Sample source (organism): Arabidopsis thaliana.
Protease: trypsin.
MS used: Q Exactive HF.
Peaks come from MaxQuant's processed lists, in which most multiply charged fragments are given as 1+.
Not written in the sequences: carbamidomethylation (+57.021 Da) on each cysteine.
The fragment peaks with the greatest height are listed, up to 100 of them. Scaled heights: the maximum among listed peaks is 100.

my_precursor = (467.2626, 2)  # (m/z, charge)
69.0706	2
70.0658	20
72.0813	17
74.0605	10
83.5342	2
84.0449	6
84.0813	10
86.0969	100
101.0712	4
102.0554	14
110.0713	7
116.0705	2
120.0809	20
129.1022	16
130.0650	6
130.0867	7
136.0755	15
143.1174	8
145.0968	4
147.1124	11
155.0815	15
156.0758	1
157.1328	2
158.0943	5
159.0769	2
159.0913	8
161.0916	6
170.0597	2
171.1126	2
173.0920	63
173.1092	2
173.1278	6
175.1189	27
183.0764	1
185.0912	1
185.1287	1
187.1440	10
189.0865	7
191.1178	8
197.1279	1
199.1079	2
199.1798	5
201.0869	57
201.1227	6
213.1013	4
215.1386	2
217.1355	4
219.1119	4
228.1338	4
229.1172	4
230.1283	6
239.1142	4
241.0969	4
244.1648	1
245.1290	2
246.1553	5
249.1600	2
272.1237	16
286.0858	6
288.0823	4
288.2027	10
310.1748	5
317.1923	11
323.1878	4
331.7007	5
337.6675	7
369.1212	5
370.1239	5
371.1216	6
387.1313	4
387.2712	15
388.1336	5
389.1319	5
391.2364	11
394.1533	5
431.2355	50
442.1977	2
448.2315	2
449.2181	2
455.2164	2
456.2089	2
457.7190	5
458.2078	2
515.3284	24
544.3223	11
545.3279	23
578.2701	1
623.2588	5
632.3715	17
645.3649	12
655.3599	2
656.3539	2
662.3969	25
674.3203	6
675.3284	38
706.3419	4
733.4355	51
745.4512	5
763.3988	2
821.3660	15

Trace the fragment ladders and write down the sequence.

Precursor m/z 467.2626, charge 2+, neutral mass 932.511 Da.

Stepping through the y ions from the C-terminus, beginning from water plus a proton (19.018):
y1 175.1189: +156.1011 = R
y2 288.2027: +113.0838 = L/I
y3 387.2712: +99.0685 = V
y4 515.3284: +128.0572 = Q
y5 662.3969: +147.0685 = F
y6 733.4355: +71.0386 = A
Last y ion to whole peptide (MH+): 200.08 = maybe A + E; order not shown

Series: b; read from: N-terminus; start: a proton (1.007):
b2 201.0869: +200.0796 = maybe A + E; order not shown
b3 272.1237: +71.0368 = A

The steps fix [gap 200.0796]AFQVLR, where a mass stands for residues that they leave open. Read L as L or I.

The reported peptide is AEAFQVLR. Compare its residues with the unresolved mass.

The gap of 200.0796 is AE, calculated 200.080.
The peptide's calculated mass is 932.508 Da.

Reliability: 99%
Ions assigned: 175.12 -> y1, 288.20 -> y2, 387.27 -> y3, 515.33 -> y4, 662.40 -> y5, 331.70 -> y5^2, 733.44 -> y6, 201.09 -> b2, 272.12 -> b3, 158.09 -> y1-NH3, 645.36 -> y5-NH3, 323.19 -> y5-NH3^2, 183.08 -> b2-H2O, 173.09 -> a2, 191.12 -> internal-AF-CO, 219.11 -> internal-AF, 228.13 -> internal-QV, 72.08 -> immonium V, 84.04 -> immonium E-H2O, 86.10 -> immonium L/I, 101.07 -> immonium Q, 102.06 -> immonium E, 120.08 -> immonium F